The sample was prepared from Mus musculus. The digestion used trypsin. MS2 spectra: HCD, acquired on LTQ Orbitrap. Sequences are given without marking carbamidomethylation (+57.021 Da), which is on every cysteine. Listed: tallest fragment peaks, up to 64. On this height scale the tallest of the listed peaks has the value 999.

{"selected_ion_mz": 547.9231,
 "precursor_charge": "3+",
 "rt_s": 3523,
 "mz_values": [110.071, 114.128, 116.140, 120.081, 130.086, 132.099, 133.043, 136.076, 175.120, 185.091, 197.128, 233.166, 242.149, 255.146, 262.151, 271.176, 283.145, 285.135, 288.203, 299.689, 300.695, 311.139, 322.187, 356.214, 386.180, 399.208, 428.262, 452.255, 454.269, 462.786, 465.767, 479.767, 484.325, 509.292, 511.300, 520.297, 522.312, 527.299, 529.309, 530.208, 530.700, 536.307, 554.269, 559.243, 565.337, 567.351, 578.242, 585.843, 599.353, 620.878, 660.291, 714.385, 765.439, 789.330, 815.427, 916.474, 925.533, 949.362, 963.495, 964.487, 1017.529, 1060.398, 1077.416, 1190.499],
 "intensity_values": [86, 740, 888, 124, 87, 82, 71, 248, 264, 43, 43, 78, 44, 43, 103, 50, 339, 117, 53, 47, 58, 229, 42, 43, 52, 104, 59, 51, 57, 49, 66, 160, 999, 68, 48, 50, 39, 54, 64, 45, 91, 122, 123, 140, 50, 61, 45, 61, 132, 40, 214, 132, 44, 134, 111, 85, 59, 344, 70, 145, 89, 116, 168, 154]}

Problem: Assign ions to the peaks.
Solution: 175.12 = y1 +R | 262.15 = y2 +S | 399.21 = y3 +H | 559.24 = y4 +C | 660.29 = y5 +T | 789.33 = y6 +E | 949.36 = y7 +C | 1077.42 = y8 +Q | 1190.50 = y9 +L | 452.26 = b3 +[Dimethyl]-LYF | 565.34 = b4 +L | 1060.40 = y8-NH3 | 530.21 = y8-H2O++ | 530.70 = y8-NH3++ | 114.13 = a1 | 110.07 = H immonium | 120.08 = F immonium | 133.04 = C(cam) immonium | 136.08 = Y immonium

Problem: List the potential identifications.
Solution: [Dimethyl]-LYFLQCETCHSR
Confidence: 90%

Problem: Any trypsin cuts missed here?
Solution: No.

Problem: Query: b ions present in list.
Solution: b3 and b4.